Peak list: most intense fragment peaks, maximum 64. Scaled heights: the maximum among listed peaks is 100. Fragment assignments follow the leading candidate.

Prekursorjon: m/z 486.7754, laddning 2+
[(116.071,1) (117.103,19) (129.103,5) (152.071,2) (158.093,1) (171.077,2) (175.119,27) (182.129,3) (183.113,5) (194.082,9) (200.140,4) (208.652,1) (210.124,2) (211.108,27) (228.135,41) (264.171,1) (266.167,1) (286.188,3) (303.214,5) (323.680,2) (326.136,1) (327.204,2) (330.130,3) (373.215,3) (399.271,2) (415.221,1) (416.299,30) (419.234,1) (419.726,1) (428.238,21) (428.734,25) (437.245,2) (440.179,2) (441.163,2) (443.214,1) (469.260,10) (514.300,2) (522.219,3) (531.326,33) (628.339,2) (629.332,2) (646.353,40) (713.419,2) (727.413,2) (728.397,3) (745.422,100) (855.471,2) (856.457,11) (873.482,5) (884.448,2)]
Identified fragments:
158.093: y(1)-NH3
175.119: y(1)
200.140: a(2)
210.124: b(2)-H2O
211.108: b(2)-NH3
228.135: b(2)
266.167: y(4) 2+
286.188: y(2)-NH3
303.214: y(2)
323.680: y(5) 2+
327.204: b(3)
330.130: VDD internal
373.215: y(6) 2+
399.271: y(3)-NH3
416.299: y(3)
428.238: y(7)-H2O 2+
428.734: y(7)-NH3 2+
437.245: y(7) 2+
443.214: VDDI internal
514.300: y(4)-NH3
531.326: y(4)
628.339: y(5)-H2O
629.332: y(5)-NH3
646.353: y(5)
727.413: y(6)-H2O
728.397: y(6)-NH3
745.422: y(6)
855.471: y(7)-H2O
856.457: y(7)-NH3
873.482: y(7)
Possible sequences: {"VQVDDIKR": 0.90}
Chemical formula: C41H73N13O14; Calculated monoisotopic mass: 971.5400 Da; Mass error: -3.8 ppm; Intensity explained: 84%; Backbone bonds with an ion: 7 of 7; Protein's organism: Homo sapiens

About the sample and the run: The sample under study is from Homo sapiens. Fragmented using HCD.